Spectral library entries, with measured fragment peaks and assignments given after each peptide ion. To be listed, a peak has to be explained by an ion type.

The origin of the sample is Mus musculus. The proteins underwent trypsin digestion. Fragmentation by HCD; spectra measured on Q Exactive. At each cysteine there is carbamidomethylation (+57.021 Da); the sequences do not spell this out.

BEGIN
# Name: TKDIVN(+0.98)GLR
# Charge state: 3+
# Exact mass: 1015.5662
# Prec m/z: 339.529
 ProductMz      Abund      label
--------------------------------
    72.081       1000 immonium V
    74.061         55         a1
    84.081        256 immonium K-NH3
    86.097        597 immonium L/I
    88.040         31 immonium D
   112.087         28 immonium R-NH3
   158.092         72     y1-NH3
   175.119        260         y1
   201.123        123  int DI-CO
   212.139         28     b2-H2O
   229.117         27     int DI
   230.149         98         b2
   230.629         23       y4++
   271.176         30     y2-NH3
   272.123         39 int VN(+0.98)G
   288.202         42         y2
   327.165         59     b3-H2O
   328.198         23     y3-NH3
   345.177        181         b3
   345.224        421         y3
   357.213         36    int KDI
   385.208        183 int IVN(+0.98)G
   430.266         75         a4
   440.250         28     b4-H2O
   442.240         66     y4-H2O
   443.224        151     y4-NH3
   458.261        196         b4
   460.251        697         y4
   559.322         24         y5
END
Posterior probability: 98%